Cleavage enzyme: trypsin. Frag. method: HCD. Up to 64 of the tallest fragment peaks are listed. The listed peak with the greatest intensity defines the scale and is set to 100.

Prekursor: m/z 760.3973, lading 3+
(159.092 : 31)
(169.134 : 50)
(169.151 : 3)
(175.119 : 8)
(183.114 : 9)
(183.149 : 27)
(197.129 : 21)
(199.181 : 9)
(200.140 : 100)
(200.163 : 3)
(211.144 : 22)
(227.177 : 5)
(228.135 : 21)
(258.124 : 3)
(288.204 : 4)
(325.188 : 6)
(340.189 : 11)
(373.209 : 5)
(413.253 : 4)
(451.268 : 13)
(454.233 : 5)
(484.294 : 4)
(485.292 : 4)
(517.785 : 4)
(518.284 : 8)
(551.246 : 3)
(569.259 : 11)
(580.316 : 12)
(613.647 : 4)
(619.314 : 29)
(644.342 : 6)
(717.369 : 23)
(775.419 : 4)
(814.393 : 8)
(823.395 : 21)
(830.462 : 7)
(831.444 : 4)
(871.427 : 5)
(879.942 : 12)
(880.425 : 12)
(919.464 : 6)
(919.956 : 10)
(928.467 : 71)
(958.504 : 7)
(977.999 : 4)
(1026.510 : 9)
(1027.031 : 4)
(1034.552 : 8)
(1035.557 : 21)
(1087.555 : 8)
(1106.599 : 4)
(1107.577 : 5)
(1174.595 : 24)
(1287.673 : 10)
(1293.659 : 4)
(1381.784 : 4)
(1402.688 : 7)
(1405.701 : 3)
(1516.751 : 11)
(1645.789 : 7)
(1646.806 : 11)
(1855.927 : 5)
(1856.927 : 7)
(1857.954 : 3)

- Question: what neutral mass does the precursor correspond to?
  It comes to 2278.170 Da, via (m/z − 1.00728) × 3.

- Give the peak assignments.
  y1 at 175.119; y2 at 288.204; y3 at 451.268; y4 at 580.316; y5 at 717.369; y6 at 830.462; y7 at 958.504; y8 at 1087.555; y9 at 1174.595; y10 at 1287.673; y10++ at 644.342; y11 at 1402.688; y12 at 1516.751; y13 at 1645.789; y13++ at 823.395; y14++ at 879.942; y15 at 1855.927; y15++ at 928.467; y16++ at 977.999; b2 at 228.135; b3 at 325.188; y13-H2O++ at 814.393; y14-NH3++ at 871.427; y15-H2O++ at 919.464; y15-NH3++ at 919.956; a2 at 200.140; int. PV-CO at 169.134; int. IP-CO at 183.149; int. PV at 197.129; int. IP at 211.144; int. PLE at 340.189; int. PLEN at 454.233; int. PLEND at 569.259; y13 isotope at 1646.806; y15 isotope at 1856.927

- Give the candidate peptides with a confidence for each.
  NIPVPLENDLSEQIHEYLR, secure, 99%

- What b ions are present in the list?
  b2 and b3.